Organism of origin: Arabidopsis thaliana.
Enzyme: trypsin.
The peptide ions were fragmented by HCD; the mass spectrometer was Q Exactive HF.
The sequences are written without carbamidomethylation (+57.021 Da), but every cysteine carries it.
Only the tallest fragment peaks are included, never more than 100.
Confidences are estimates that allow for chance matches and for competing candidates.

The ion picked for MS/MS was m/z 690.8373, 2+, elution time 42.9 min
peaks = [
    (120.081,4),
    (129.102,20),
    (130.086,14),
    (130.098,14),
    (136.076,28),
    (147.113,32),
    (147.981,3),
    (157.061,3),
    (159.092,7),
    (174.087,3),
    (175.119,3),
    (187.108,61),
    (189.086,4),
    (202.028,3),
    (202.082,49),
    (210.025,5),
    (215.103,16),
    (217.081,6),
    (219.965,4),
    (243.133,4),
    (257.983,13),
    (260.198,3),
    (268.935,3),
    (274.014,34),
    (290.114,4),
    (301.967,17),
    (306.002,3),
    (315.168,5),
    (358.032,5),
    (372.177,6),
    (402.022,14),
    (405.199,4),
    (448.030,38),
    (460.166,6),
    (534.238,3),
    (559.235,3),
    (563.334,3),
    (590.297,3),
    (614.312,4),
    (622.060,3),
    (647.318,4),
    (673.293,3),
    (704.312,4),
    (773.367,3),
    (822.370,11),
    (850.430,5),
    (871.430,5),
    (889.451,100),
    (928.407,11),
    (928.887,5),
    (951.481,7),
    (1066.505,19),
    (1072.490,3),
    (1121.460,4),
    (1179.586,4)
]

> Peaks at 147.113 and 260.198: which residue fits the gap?
The residue mass of leucine or isoleucine (L/I) is 113.084, which matches the gap of 113.085.

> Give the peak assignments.
y1 +K at 147.113; y2 +L at 260.198; y7 at 850.430; y8 +T at 951.481; y9 +D at 1066.505; y10 +L at 1179.586; y10++ at 590.297; y11++ +N at 647.318; b2 +SN at 202.082; b3 +L at 315.168; b10 at 1121.460; y1-H2O at 129.102; y1-NH3 at 130.086; a2 at 174.087

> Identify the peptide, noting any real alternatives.
SNLDTSKDEMLK - 0.99

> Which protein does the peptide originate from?
DUF1216 domain-containing protein (At3g28830, A0A654FDI8), residues 452 to 463; it is shared, with other genes numbering 4.

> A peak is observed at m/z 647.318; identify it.
m/z 647.318, ion y11++, the last 11 residues (NLDTSKDEMLK), charge 2+.